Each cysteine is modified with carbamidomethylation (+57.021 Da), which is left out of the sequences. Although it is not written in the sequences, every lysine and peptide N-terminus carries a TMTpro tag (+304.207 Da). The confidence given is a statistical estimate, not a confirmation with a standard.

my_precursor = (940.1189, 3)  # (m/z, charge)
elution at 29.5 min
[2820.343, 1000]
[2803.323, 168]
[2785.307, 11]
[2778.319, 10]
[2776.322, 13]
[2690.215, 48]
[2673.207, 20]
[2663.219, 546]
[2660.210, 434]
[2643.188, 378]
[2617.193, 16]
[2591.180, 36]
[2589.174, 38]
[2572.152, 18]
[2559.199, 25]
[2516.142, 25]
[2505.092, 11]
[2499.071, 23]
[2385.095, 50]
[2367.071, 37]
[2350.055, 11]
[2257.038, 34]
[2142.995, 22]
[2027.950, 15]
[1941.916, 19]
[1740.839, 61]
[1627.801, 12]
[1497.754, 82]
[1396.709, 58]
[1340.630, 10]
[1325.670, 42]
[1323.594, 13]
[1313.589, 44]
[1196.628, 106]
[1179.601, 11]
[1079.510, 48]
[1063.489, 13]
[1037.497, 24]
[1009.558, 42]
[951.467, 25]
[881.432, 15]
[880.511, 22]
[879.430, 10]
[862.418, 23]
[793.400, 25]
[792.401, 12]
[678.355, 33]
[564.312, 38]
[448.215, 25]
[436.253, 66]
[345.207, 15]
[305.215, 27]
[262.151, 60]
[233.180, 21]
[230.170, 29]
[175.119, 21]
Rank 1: MQNNSAENETAEGEEKGESR
ID confidence: good, 90%
PTMs: only the fixed ones | Molecular formula: C100[13C]14H186N30[15N]4O46S | Calculated monoisotopic mass: 2817.3332 Da | Mass error: +0.6 ppm | Backbone bonds with an ion: 11 of 19 | Protein match: Non-muscle caldesmon (Cald1, Q62736) | Residues: 131-150 | Taxon: Rattus norvegicus | Order taken from the database: A6-E7, N8-E14, G17-E18
Ion assignments:
ion	m/z
y1+	175.119
y2+	262.151
intact tag	305.215
b1+	436.253
y4+	448.215
b2+	564.312
b3+	678.355
b4+	792.401
b5+	879.430
y5+	880.511
y6+	1009.558
b7+	1079.510

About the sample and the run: Sampled organism(s): Rattus norvegicus. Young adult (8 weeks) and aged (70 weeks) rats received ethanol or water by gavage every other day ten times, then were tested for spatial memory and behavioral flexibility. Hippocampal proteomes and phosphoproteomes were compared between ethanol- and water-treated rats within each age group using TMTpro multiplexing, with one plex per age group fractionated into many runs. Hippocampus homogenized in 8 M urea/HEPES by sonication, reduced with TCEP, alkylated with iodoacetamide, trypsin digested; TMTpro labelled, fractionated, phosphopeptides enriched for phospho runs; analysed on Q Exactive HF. The sample: material: hippocampus; time: aged (70 weeks old at start); tmt mix: ethanol gavage and water gavage rats; fraction: 9. Digested with trypsin. Acquisition instrument: Q Exactive HF.